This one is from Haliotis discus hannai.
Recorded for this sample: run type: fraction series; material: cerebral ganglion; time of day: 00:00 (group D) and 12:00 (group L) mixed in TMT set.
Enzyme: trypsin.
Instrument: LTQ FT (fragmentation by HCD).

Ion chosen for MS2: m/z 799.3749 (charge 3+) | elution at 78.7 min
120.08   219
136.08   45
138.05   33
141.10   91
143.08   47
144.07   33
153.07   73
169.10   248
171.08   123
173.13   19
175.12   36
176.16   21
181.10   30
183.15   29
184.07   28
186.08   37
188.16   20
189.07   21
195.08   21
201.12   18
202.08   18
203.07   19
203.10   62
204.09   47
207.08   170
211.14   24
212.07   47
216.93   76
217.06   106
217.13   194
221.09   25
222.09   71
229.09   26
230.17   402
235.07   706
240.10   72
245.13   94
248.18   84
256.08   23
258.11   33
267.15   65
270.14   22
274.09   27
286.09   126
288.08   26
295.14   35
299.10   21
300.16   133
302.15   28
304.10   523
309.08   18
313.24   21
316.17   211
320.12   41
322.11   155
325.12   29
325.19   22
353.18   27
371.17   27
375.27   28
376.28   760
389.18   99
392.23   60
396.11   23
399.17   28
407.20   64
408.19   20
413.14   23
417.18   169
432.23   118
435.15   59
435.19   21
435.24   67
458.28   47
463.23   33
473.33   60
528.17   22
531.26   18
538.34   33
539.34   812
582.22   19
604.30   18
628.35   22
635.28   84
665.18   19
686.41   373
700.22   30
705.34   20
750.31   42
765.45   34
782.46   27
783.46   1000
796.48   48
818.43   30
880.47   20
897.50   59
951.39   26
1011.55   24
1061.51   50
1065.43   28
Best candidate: M(+15.99)SSIPAFFGDDSNNNPFYK(+229.16)
P(correct): 0.99
Close rivals: none in contention
Elemental formula: C105[13C]4H155N24[15N]O34S
Error: +1.5 ppm
Fragment assignments:
y4+	783.46
y2+	539.34
y1+	376.28
b2+	235.07
b3-H2O+	304.10
intact tag	230.17
y3+	686.41
internal-PA	169.10
immonium F	120.08
internal-PAF	316.17
internal-PF-CO	217.13
a2+	207.08
b4-H2O+	417.18
b3+	322.11
b2-CH4SO+	171.08
b2-H2O+	217.06
internal-PF	245.13
internal-PA-CO	141.10
internal-PAFFGD	635.28
internal-FF-CO	267.15
a4+	407.20
y4++	392.23
internal-FGDD	435.15
y5+	897.50
immonium Y	136.08
internal-FGD	320.12
internal-FF	295.14
y4-H2O+	765.45
b3-CH4SO+	258.11
internal-PAFF	463.23
internal-IP-CO	183.15
internal-SN-H2O	184.07
internal-NN	229.09
internal-GDD	288.08
internal-IP	211.14
y6+	1011.55
b4+	435.19
y5-NH3+	880.47
internal-PFY	408.19
internal-SI-CO	173.13
internal-DS	203.07
internal-SI	201.12
internal-SN	202.08